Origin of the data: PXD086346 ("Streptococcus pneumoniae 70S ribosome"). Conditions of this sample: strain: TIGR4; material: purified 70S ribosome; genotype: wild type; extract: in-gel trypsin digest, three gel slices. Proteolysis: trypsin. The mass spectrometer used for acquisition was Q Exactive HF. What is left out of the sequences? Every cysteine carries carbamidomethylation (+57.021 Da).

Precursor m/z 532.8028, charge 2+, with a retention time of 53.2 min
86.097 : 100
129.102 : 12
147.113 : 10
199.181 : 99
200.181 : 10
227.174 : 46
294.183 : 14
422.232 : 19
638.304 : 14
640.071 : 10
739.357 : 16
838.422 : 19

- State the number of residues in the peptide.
  Number of residues: 10.

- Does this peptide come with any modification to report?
  No modification to report.

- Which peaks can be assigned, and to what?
  147.113 (y1+ +K), 294.183 (y2+ +F), 422.232 (y4+ +GA), 638.304 (y6+ +SE), 739.357 (y7+ +T), 838.422 (y8+ +V), 227.174 (b2+ +LI), 129.102 (y1-H2O+), 199.181 (a2+), 86.097 (Imm-L/I)

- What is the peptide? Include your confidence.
  LIVTSEGAFK [99%]

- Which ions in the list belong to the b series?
  b2.

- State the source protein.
  Manganese ABC transporter substrate-binding lipoprotein PsaA (psaA, P0A4G2), residues 200 to 209.

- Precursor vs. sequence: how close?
  The m/z should be 532.8030 in theory, so the error is -0.3 ppm.